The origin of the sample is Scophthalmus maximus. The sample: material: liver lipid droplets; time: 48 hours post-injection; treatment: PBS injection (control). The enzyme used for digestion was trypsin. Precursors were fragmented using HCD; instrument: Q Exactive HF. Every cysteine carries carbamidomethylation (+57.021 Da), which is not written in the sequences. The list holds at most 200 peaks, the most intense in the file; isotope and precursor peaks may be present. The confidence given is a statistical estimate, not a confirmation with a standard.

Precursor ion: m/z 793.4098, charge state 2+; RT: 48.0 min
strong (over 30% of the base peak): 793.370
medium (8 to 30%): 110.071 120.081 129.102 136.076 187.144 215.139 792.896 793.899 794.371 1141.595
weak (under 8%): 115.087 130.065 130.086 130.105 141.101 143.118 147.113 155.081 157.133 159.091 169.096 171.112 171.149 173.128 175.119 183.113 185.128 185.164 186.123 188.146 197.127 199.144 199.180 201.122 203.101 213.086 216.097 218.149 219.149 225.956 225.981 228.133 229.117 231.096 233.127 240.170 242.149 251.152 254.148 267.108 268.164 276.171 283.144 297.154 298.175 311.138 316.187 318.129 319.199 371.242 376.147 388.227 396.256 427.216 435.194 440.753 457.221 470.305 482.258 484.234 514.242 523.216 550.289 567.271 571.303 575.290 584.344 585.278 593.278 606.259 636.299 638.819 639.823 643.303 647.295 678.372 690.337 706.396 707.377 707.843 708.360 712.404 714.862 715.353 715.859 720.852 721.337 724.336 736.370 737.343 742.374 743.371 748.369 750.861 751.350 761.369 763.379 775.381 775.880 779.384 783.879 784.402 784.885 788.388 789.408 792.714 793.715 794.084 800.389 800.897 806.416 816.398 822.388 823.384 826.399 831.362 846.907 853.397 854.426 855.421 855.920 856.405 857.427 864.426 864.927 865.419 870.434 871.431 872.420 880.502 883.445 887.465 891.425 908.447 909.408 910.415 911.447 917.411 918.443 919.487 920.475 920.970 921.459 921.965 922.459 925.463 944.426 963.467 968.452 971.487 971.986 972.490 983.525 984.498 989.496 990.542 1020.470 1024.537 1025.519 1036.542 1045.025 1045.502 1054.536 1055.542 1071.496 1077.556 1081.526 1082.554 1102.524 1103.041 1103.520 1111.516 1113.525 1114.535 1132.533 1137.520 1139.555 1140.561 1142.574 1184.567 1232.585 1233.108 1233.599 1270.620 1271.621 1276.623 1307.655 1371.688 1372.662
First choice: TLTESALQM[Oxidation]LYTAK - confident
Intensity explained: 23%
Bond coverage: 10 of 13
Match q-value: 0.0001
Residues the ladder does not order: T1-L2, S5-A6, M9-L10
Peak annotations:
* 147.113 = y1
* 218.149 = y2
* 319.199 = y3
* 482.258 = y4
* 742.374 = y6
* 870.434 = y7
* 983.525 = y8
* 1141.595 = y10
* 571.303 = y10^2
* 1270.620 = y11
* 1371.688 = y12
* 215.139 = b2
* 316.187 = b3
* 129.102 = y1-18
* 130.086 = y1-17
* 201.122 = y2-17
* 853.397 = y7-17
* 1036.542 = y9-18
* 197.127 = b2-18
* 298.175 = b3-18
* 427.216 = b4-18
* 514.242 = b5-18
* 585.278 = b6-18
* 187.144 = a2
* 784.402 = p-18^2
* 784.885 = p-17^2
* 318.129 = int TES
* 136.076 = imm. Y
* 130.105 = y1-18 M+1
* 188.146 = a2 M+1
* 743.371 = y6 M+1
* 871.431 = y7 M+1
* 1271.621 = y11 M+1
Probable co-eluting peptide: YFKPGLPYDFTIQVSHHDGSPAQNVPVR (4+, m/z 793.15): y1 175.119, b2 311.138, y3 371.242, y4 470.305, b6 706.396, y8 880.502